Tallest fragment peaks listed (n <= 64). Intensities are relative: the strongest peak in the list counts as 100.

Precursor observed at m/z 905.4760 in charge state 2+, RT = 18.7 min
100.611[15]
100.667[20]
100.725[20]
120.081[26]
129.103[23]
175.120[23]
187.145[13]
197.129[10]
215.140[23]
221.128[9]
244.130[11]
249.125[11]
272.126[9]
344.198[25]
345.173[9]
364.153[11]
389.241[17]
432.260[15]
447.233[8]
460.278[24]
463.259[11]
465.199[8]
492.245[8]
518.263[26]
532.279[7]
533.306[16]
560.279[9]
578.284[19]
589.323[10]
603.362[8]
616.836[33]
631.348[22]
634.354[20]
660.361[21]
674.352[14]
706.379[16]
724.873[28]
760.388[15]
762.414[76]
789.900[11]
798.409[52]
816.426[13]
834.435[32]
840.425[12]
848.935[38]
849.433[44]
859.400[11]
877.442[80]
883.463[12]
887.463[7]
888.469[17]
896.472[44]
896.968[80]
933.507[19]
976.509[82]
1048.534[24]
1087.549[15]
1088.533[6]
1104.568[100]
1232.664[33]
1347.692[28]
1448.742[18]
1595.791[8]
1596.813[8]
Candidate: ITFTDKQVDQTTGTVR
Chance of being right: 99%
Elemental formula: C77H128N22O28 | Bond coverage: 13 of 15 | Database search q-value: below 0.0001 | From protein: Efflux transporter, RND family, MFP subunit (DVU_0060, Q72G03) | Residues: 262-277 | Precursor neutral mass: 1808.937 Da | Order not shown by the fragments: G13-V15
Peaks accounted for:
100.611[15] ?
100.667[20] ?
100.725[20] ?
120.081[26] immonium F
129.103[23] ?
175.120[23] y1
187.145[13] a2
197.129[10] b2-18
215.140[23] b2
221.128[9] internal-TF-28
244.130[11] internal-DK
249.125[11] internal-TF
272.126[9] ?
344.198[25] b3-18
345.173[9] ?
364.153[11] internal-FTD
389.241[17] ?
432.260[15] y4
447.233[8] ?
460.278[24] ?
463.259[11] b4
465.199[8] internal-TFTD
492.245[8] internal-FTDK
518.263[26] ?
532.279[7] ?
533.306[16] y5
560.279[9] b5-18
578.284[19] b5
589.323[10] ?
603.362[8] ?
616.836[33] y11^2
631.348[22] ?
634.354[20] y6
660.361[21] ?
674.352[14] y12^2
706.379[16] b6
724.873[28] y13^2
760.388[15] ?
762.414[76] y7
789.900[11] y14-17^2
798.409[52] y14^2
816.426[13] b7-18
834.435[32] b7
840.425[12] y15-17^2
848.935[38] y15^2
849.433[44] y15^2 13C
859.400[11] ?
877.442[80] y8
883.463[12] ?
887.463[7] ?
888.469[17] ?
896.472[44] p-18^2
896.968[80] p-17^2
933.507[19] b8
976.509[82] y9
1048.534[24] b9
1087.549[15] y10-17
1088.533[6] ?
1104.568[100] y10
1232.664[33] y11
1347.692[28] y12
1448.742[18] y13
1595.791[8] ?
1596.813[8] ?

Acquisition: The study covers Nitratidesulfovibrio vulgaris str. Hildenborough and Methanococcus maripaludis S2. Recorded for this sample: material: whole cells; medium: CCMA medium, anaerobic, 37 °C; time: stationary phase. The peptides come from proteins digested with trypsin. These are HCD spectra acquired on Orbitrap Exploris 480.